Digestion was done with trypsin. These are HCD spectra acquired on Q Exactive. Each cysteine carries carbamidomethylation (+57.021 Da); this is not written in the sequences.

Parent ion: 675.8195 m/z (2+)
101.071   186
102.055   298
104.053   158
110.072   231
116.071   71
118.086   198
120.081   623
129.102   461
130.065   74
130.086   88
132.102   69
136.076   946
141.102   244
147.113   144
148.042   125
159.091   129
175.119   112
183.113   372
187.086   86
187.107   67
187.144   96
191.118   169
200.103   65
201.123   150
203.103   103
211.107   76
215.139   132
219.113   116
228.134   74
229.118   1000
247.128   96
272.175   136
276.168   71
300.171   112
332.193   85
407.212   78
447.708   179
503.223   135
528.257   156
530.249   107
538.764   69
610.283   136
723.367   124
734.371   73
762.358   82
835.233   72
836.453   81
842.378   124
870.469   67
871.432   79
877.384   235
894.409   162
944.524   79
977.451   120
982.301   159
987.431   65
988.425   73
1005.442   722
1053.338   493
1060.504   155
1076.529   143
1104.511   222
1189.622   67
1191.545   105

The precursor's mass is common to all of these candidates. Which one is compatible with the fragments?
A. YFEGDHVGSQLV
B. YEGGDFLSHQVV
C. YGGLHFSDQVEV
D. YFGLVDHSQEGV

C. Matched b and y ions stand at 1 for A, 1 for B, 8 for C and 1 for D.

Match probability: 0.99
Fragment ions: 118.086 y1; 247.128 y2; 528.257 b5; 762.358 b7; 877.384 b8; 1005.442 b9; 503.223 b9^2+; 1104.511 b10; 229.118 y2-H2O; 987.431 b9-H2O; 988.425 b9-NH3; 977.451 a9; 228.134 QV internal; 101.071 immonium Q; 102.055 immonium E; 110.072 immonium H; 120.081 immonium F; 136.076 immonium Y